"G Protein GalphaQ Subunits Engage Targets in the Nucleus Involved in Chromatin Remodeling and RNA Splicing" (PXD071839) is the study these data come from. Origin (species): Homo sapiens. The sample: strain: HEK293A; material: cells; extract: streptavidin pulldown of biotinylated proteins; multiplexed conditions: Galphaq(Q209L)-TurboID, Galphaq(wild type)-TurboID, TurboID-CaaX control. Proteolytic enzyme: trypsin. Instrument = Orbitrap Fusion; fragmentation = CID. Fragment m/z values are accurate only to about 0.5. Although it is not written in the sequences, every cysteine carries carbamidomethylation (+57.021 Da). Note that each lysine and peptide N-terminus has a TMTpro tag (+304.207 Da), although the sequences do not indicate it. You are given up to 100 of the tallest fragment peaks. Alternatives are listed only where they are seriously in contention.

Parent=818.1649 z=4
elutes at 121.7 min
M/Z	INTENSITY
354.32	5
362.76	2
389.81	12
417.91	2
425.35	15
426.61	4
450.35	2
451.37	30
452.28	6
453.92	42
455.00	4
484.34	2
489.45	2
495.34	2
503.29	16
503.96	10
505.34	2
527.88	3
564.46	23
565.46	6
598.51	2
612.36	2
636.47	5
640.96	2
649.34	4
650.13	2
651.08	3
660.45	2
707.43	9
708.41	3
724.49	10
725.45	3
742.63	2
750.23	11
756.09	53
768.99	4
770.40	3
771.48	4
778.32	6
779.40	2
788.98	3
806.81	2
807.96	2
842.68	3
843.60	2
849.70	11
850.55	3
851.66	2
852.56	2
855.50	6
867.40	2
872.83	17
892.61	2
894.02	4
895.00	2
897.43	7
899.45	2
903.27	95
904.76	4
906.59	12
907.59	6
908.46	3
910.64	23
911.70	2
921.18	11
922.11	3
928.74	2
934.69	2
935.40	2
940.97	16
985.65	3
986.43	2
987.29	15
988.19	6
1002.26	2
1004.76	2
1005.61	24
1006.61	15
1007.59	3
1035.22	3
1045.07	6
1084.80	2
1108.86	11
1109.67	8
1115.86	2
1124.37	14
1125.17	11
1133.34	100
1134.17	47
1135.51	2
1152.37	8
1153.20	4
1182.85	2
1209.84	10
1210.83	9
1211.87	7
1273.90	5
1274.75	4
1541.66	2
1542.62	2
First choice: SIMAAAGVPVVEGYHGEDQSDQCLK (high, 99%)
Modified residues: only the fixed ones; Formula: C128[13C]14H227N33[15N]4O46S2; Calculated monoisotopic mass: 3268.6353 Da; Error: -1.5 ppm; Share of listed intensity explained: 51%; Bond coverage: 18 of 24; Observed mass: 3268.630 Da
Peaks accounted for:
362.76,y3^2+
389.81,b5^2+
425.35,b6^2+
451.37,y1
452.28,y1 isotope
453.92,b7^2+
503.29,b8^2+
505.34,b2
527.88,y6^2+
564.46,y2
565.46,y2 isotope
636.47,b3
649.34,y8^2+
707.43,b4
708.41,b4 isotope
724.49,y3
725.45,y3 isotope
756.09,y17^3+
892.61,y12^2+
894.02,b15^2+
906.59,b7
907.59,b7 isotope
921.18,y13^2+
985.65,y14^2+
987.29,b17^2+
1005.61,b8
1006.61,b8 isotope
1035.22,y15^2+
1108.86,b19^2+
1133.34,y17^2+
1209.84,b21^2+